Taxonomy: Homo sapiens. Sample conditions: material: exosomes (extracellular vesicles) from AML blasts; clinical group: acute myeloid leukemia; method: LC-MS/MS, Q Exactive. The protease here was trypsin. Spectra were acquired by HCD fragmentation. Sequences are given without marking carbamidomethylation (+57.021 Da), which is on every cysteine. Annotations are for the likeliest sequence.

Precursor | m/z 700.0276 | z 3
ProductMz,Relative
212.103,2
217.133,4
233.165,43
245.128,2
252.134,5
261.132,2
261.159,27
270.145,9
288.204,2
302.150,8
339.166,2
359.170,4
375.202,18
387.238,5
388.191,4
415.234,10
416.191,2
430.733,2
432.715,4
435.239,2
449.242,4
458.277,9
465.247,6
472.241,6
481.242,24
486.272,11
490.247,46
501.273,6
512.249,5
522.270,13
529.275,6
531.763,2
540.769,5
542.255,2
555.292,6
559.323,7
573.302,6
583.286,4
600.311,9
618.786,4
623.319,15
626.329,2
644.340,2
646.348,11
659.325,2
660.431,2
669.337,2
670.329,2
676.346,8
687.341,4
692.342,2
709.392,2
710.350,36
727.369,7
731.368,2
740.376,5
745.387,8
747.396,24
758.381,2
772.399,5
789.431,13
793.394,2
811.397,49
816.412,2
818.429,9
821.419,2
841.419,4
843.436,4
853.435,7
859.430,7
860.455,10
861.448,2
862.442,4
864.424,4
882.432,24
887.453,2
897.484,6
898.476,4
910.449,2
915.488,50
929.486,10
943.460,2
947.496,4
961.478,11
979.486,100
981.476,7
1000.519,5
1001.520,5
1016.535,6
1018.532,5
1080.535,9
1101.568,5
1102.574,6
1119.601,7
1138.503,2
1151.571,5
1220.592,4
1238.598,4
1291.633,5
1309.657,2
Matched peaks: 288.204 is y2, 435.239 is y3, 522.270 is y4, 623.319 is y5, 710.350 is y6, 811.397 is y7, 882.432 is y8, 979.486 is y9, 490.247 is y9(2+), 1080.535 is y10, 540.769 is y10(2+), 1151.571 is y11, 1238.598 is y12, 1309.657 is y13, 740.376 is y15(2+), 862.442 is y17(2+), 261.159 is b2, 375.202 is b3, 676.346 is b6, 789.431 is b7, 860.455 is b8, 947.496 is b9, 1018.532 is b10, 559.323 is y5-CH4SO, 646.348 is y6-CH4SO, 692.342 is y6-H2O, 747.396 is y7-CH4SO, 793.394 is y7-H2O, 864.424 is y8-H2O, 432.715 is y8-H2O(2+), 915.488 is y9-CH4SO, 961.478 is y9-H2O, 481.242 is y9-H2O(2+), 1016.535 is y10-CH4SO, 531.763 is y10-H2O(2+), 1220.592 is y12-H2O, 1291.633 is y13-H2O, 731.368 is y15-H2O(2+), 853.435 is y17-H2O(2+), 910.449 is y18-H2O(2+), 659.325 is b6-NH3, 772.399 is b7-NH3, 843.436 is b8-NH3, 929.486 is b9-H2O, 1000.519 is b10-H2O, 1001.520 is b10-NH3, 1101.568 is b11-H2O, 233.165 is a2, 212.103 is internal-NP, 217.133 is internal-PF-CO, 245.128 is internal-PF, 252.134 is internal-ATP-H2O, 270.145 is internal-ATP, 302.150 is internal-PFG, 359.170 is internal-NPF, 415.234 is internal-PFGL, 416.191 is internal-NPFG, 486.272 is internal-PFGLA, 573.302 is internal-PFGLAS
Assignment: FINPFGLASATPATSTSM(ox)IR (very strong, 99%)
Modified residues: oxidation on M18
Molecular formula: C93H148N24O29S
Precursor error: +2.1 ppm
Backbone bonds with an ion: 16 of 19
From protein: Dihydropyrimidine dehydrogenase [NADP(+)] (DPYD, Q12882)
Organism: Homo sapiens
Precursor neutral mass: 2097.061 Da